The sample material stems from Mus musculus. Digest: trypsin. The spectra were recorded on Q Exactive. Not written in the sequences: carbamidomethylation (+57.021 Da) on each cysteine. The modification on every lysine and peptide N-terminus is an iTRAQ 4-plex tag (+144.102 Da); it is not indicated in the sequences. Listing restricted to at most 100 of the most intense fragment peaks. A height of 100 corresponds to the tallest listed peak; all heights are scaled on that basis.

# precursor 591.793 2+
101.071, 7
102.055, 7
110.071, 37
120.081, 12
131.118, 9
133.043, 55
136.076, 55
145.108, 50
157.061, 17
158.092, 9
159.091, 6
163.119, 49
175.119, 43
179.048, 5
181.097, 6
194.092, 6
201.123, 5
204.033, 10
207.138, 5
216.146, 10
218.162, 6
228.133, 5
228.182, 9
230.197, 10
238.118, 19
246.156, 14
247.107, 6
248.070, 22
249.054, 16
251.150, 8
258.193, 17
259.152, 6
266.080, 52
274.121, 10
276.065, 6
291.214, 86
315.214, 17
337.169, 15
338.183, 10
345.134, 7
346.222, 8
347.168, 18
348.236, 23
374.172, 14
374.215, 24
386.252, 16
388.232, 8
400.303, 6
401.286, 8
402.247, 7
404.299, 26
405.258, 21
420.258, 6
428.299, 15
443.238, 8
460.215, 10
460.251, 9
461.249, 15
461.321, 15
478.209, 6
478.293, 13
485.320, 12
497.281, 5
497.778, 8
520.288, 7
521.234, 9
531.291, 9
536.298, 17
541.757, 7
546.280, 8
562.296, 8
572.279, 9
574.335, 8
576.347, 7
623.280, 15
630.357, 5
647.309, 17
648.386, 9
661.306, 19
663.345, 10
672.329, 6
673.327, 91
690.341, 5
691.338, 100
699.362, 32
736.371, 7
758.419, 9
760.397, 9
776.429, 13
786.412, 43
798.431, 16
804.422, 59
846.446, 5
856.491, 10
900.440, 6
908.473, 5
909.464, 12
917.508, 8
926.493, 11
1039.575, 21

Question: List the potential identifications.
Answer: TGASETLLCS
Est. probability: 99%

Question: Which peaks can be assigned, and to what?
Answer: {"y2+": 266.080, "b1+": 246.156, "b3+": 374.215, "b4+": 461.249, "b6+": 691.338, "b7+": 804.422, "b8+": 917.508, "y2-H2O+": 248.070, "b4-H2O+": 443.238, "b5-H2O+": 572.279, "b6-H2O+": 673.327, "b7-H2O+": 786.412, "a1+": 218.162, "a3+": 346.222, "a6+": 663.345, "a7+": 776.429, "imm E": 102.055, "imm C(cam)": 133.043, "tag ion": 145.108}

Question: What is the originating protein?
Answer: CAAX prenyl protease 2 (Rce1, P57791), residues 320 to 329.

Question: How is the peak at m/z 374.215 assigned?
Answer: The peak at m/z 374.215 is b3+: the first 3 residues (TGA), charge 1+.